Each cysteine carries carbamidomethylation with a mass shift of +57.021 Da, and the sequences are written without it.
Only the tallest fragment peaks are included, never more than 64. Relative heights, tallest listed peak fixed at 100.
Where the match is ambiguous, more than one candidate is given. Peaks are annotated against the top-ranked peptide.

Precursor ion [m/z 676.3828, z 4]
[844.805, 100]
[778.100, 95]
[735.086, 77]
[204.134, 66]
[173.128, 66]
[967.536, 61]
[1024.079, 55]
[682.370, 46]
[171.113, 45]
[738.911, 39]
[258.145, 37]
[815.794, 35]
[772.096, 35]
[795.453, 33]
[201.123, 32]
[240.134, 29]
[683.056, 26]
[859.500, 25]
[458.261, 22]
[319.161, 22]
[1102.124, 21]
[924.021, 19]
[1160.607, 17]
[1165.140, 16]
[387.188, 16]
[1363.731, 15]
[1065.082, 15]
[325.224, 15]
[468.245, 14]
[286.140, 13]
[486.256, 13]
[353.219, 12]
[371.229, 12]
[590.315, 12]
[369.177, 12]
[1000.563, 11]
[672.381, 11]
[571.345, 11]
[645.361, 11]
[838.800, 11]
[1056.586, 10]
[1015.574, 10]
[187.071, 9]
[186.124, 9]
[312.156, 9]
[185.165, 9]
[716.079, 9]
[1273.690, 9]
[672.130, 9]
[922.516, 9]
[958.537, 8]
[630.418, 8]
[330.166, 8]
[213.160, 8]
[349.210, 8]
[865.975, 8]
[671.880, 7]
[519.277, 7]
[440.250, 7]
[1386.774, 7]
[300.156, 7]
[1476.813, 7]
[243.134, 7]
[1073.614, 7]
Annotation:
204.134	y_2
319.161	y_3
519.277	y_5
590.315	y_6
1363.731	y_13
682.370	y_13(2+)
1476.813	y_14
738.911	y_14(2+)
795.453	y_15(2+)
859.500	y_16(2+)
924.021	y_17(2+)
967.536	y_18(2+)
645.361	y_18(3+)
1024.079	y_19(2+)
683.056	y_19(3+)
1073.614	y_20(2+)
716.079	y_20(3+)
1102.124	y_21(2+)
735.086	y_21(3+)
778.100	y_22(3+)
815.794	y_23(3+)
844.805	y_24(3+)
171.113	b_2
258.145	b_3
371.229	b_4
186.124	y_2-H2O
958.537	y_18-H2O(2+)
1015.574	y_19-NH3(2+)
240.134	b_3-H2O
353.219	b_4-H2O
671.880	p-H2O(4+)
672.130	p-NH3(4+)
173.128	int(LS-CO)
185.165	int(VL-CO)
187.071	int(EG)
201.123	int(LS)
213.160	int(VL)
243.134	int(LE)
286.140	int(EGV)
300.156	int(LEG)
312.156	int(SLE-H2O)
330.166	int(SLE)
387.188	int(SLEG)
458.261	int(LSEK)
672.381	p-NH3(4+) iso1
Best hit: GLSLEGVLSEKLIGFNSRLVATVDGK
Assignment confidence: 99%
Alternative assignments: none close
Molecular formula: C120H204N32O38
Calculated mass: 2701.5014 Da
Explained intensity: 83%
Bond coverage: 16 of 25
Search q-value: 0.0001

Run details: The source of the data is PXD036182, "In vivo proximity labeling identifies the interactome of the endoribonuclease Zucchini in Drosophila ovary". The sample was prepared from Drosophila melanogaster. The sample: material: ovary; genotype: transgenic Zucchini-TurboID; treatment: bait: Zucchini-TurboID; extract: streptavidin-enriched biotinylated peptides. Digestion of the proteins employed trypsin. Instrument = Orbitrap Eclipse; fragmentation = HCD.